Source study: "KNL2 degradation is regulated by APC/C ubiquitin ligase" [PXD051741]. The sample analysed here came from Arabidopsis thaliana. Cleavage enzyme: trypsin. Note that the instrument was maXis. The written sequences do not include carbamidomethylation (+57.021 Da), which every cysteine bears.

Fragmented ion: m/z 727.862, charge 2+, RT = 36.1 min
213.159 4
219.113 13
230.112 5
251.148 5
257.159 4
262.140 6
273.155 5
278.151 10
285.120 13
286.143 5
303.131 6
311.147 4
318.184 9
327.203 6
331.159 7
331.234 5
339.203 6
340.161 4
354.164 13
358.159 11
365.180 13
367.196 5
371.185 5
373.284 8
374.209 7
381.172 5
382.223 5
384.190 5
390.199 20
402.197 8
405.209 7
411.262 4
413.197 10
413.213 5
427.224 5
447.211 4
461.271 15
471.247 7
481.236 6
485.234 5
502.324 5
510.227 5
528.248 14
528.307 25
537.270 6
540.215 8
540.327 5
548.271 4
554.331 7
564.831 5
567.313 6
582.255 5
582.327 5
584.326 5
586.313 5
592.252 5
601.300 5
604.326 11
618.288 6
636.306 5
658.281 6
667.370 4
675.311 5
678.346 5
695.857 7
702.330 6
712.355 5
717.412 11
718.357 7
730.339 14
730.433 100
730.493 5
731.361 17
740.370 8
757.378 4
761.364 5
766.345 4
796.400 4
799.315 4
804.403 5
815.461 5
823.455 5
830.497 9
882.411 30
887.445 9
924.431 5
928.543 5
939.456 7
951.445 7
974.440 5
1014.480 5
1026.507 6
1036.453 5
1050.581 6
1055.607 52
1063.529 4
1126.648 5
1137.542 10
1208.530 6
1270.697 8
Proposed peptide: GLFSVM(+15.99)HYLM(+15.99)PK
How sure: probable, 90%
Calculated monoisotopic mass: 1453.7098 Da
Matched intensity: 6%
Cleavages seen: 4 of 11
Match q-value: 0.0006
Observed mass: 1453.709 Da
Order not shown by the fragments: G1-F3, V5-M6, H7-Y8, L9-K12
Peak annotations:
m/z 318.184: b3+
m/z 327.203: y3-CH4SO+
m/z 405.209: b4+
m/z 804.403: y6+
m/z 887.445: y7-CH4SO+
m/z 951.445: b8+
m/z 1137.542: y9+